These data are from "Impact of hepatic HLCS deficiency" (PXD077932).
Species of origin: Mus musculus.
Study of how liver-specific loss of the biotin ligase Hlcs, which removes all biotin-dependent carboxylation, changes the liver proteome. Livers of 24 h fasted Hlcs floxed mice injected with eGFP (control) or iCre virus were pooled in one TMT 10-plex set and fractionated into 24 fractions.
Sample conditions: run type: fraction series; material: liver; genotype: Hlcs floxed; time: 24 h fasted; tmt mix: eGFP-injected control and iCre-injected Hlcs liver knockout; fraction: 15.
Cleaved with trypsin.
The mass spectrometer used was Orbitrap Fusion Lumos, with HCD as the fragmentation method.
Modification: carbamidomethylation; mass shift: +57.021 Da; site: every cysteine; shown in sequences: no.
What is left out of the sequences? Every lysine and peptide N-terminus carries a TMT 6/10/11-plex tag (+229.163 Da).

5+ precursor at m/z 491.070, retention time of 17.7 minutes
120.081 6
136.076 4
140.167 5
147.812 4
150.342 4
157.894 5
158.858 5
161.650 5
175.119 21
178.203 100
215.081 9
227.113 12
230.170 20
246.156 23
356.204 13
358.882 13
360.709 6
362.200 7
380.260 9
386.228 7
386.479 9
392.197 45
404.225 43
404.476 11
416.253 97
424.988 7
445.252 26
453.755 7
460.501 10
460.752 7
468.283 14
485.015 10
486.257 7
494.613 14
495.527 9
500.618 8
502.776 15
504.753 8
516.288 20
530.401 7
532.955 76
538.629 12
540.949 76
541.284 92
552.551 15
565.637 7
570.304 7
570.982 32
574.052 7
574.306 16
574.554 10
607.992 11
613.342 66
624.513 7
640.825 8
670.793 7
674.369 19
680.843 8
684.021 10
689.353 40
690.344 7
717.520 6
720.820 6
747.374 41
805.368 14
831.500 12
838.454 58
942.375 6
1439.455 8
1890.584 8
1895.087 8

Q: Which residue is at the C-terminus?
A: Arginine, written R.

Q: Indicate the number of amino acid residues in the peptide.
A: 18 residues.

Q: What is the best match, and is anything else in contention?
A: KEDSRPGNRDPQPAAQAR [almost certain, 99%]

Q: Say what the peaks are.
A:
* 416.25 = b3(2+)
* 541.28 = y15(3+) isotope
* 540.95 = y15(3+)
* 613.34 = y6
* 838.45 = y8
* 689.35 = y13(2+)
* 570.98 = b11(3+)
* 445.25 = y4
* 246.16 = y2
* 175.12 = y1
* 516.29 = y5
* 230.17 = cleaved tag
* 356.20 = y3-18
* 358.88 = b5(3+)
* 538.63 = b10(3+)
* 831.50 = b3
* 680.84 = y13-17(2+)
* 640.83 = y12(2+)

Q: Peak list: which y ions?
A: y1, y2, y4, y5, y6, y8, y12, y13 and y15.

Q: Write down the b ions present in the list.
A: b3, b5, b10 and b11.

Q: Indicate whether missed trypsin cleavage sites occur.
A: The peptide has 2, after K1 and R9.

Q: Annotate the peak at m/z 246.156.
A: The peak at m/z 246.156 is y2: the last 2 residues (AR), charge 1+.